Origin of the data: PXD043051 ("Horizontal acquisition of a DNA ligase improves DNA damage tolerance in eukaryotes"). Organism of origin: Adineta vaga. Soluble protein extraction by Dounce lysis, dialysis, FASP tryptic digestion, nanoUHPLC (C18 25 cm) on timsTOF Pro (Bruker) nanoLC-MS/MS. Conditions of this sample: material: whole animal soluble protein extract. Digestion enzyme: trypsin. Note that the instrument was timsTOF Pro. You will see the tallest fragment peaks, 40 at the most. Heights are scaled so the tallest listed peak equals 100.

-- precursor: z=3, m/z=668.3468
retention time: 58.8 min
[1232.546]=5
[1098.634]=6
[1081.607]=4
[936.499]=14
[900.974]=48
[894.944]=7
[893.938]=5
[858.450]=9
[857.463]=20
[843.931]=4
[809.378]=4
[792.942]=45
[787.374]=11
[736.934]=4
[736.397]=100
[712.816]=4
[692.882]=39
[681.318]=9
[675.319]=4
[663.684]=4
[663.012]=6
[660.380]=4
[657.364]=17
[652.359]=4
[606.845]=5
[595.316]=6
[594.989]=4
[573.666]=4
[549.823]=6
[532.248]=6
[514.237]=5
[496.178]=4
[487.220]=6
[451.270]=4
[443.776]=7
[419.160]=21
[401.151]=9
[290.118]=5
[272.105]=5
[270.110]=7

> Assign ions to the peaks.
272.105 [b3-H2O+], 290.118 [b3+], 401.151 [b4-H2O+], 419.160 [b4+], 443.776 [y7++], 514.237 [b5-H2O+], 532.248 [b5+], 657.364 [y11++], 660.380 [y5+], 692.882 [y12++], 736.397 [y13++], 792.942 [y14++], 857.463 [y15++], 900.974 [y16++], 936.499 [y17++]

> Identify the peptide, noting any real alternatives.
MASEISASNPELLESLRR - 99%

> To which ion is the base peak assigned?
At m/z 736.397: y13++, corresponding to the last 13 residues (SASNPELLESLRR), charge 2+.